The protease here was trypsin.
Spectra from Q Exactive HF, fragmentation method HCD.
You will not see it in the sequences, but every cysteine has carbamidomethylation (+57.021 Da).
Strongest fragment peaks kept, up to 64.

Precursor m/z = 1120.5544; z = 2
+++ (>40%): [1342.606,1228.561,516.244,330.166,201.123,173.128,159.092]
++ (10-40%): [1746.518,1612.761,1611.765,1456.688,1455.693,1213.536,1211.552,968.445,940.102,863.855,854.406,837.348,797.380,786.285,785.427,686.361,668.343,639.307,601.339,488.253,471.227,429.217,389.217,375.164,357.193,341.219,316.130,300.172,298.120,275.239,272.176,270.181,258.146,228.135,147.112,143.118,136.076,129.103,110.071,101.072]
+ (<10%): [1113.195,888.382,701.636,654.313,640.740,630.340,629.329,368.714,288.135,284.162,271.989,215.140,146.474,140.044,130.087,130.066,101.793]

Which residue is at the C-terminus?
K (lysine).

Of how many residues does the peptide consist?
Residue count: 20.

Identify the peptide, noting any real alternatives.
SLEWIGVINPYNGGTSYNQK
Chance of being right: 0.99

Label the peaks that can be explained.
Imm-Q = 101.072; y1-H2O = 129.103; y1-NH3 = 130.087; Imm-Y = 136.076; y1 = 147.112; Imm-W = 159.092; a2 = 173.128; b2 = 201.123; internal IN = 228.135; y2-NH3 = 258.146; internal IGV = 270.181; internal WI-CO = 272.176; internal EW-CO = 288.135; internal EW-H2O = 298.120; internal WI = 300.172; internal EW = 316.130; b3 = 330.166; internal WIG = 357.193; internal NPY = 375.164; y3 = 389.217; internal LEW = 429.217; a4 = 488.253; b4 = 516.244; a5 = 601.339; b5 = 629.329; y5 = 639.307; b6-H2O = 668.343; b6 = 686.361; b7 = 785.427; y7 = 797.380; y8 = 854.406; y9 = 968.445; y11-NH3 = 1211.552; y11 = 1228.561; y12 = 1342.606; y13 = 1455.693; y13 isotope = 1456.688; y15 = 1611.765; y15 isotope = 1612.761

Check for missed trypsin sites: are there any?
There are none.